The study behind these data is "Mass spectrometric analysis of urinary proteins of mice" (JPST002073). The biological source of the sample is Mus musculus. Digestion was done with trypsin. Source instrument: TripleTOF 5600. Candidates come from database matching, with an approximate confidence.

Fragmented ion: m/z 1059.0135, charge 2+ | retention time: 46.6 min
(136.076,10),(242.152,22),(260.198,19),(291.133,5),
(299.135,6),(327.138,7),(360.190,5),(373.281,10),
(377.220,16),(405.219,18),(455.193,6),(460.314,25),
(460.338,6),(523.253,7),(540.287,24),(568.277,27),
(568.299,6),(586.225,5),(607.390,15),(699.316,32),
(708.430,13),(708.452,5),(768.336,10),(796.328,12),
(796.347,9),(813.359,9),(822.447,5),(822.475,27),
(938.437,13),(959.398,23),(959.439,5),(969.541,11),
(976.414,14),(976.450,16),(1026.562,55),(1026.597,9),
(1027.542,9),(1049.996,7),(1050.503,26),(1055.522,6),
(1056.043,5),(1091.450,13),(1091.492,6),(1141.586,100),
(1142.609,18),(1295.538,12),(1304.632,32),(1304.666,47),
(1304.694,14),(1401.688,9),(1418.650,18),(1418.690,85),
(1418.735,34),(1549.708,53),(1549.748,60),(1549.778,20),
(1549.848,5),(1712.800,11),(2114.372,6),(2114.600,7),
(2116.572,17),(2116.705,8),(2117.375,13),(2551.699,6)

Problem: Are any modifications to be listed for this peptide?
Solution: Modifications to report: none.

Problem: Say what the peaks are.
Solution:
1141.586 → y10
1418.690 → y12
1549.748 → y13
1026.562 → y9
1304.666 → y11
699.316 → b6
568.277 → b5
822.475 → y7
1050.503 → precursor-NH3++
460.314 → y4
959.398 → b8-NH3
242.152 → b3
260.198 → y2
405.219 → b4
377.220 → a4
607.390 → y5
976.414 → b8
938.437 → y15++
708.430 → y6
1091.450 → b9
796.328 → b7-NH3
1295.538 → b11
969.541 → y8
1712.800 → y14
373.281 → y3
136.076 → imm(Y)
813.359 → b7
1401.688 → y12-NH3
1049.996 → precursor-H2O++

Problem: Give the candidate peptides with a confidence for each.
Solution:
* AGIYYMNYDGFNTFSILK - secure

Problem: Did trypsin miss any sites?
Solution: No.

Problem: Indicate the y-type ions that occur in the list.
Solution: y2, y3, y4, y5, y6, y7, y8, y9, y10, y11, y12, y13, y14 and y15.

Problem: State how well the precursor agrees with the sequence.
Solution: The calculated m/z comes out at 1059.0061, for an error of +7.0 ppm.